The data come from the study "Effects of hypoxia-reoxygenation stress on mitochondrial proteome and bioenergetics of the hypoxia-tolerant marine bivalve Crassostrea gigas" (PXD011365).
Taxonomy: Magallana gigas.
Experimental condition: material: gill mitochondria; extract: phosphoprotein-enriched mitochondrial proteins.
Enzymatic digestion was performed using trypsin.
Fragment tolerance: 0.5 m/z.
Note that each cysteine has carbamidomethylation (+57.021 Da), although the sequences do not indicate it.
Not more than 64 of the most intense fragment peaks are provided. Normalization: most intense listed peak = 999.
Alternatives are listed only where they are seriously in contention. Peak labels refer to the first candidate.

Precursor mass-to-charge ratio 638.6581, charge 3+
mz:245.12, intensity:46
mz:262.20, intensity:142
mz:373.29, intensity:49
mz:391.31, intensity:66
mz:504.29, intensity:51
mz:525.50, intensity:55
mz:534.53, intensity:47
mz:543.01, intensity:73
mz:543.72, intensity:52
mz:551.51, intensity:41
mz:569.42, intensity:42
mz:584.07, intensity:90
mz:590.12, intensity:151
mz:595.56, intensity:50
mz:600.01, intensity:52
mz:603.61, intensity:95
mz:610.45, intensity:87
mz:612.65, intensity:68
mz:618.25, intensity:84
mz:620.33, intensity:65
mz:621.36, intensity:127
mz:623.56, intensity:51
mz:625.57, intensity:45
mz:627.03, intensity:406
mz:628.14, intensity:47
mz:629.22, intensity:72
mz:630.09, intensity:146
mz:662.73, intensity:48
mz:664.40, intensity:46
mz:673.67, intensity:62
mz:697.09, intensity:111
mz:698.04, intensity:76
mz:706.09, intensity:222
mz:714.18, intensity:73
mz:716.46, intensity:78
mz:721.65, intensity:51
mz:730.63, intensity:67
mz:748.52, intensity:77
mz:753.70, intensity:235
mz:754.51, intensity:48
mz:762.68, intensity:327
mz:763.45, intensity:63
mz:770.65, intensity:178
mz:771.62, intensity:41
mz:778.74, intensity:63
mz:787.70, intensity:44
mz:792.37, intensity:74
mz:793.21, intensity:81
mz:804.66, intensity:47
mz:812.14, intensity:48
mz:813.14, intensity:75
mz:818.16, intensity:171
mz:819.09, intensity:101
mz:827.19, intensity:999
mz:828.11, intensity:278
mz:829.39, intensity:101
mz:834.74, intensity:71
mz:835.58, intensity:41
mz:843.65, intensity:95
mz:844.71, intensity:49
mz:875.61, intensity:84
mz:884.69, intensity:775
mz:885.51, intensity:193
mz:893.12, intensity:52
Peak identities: 262.20 y2, 391.31 y3, 504.29 y4, 569.42 b5, 600.01 y10(2+), 697.09 b12-H2O(2+), 706.09 b12(2+), 716.46 b6, 730.63 y12(2+), 753.70 b13-H2O(2+), 762.68 b13(2+), 818.16 b14-H2O(2+), 827.19 b14(2+), 829.39 b7, 843.65 y14(2+), 875.61 b15-H2O(2+), 884.69 b15(2+)
Possible identities:
- IDLLNFITQHQSLEDQ - near certain, 99%
Chemical formula: C84H132N22O29
Precursor error: -0.3 ppm
Bonds covered: 9 of 15
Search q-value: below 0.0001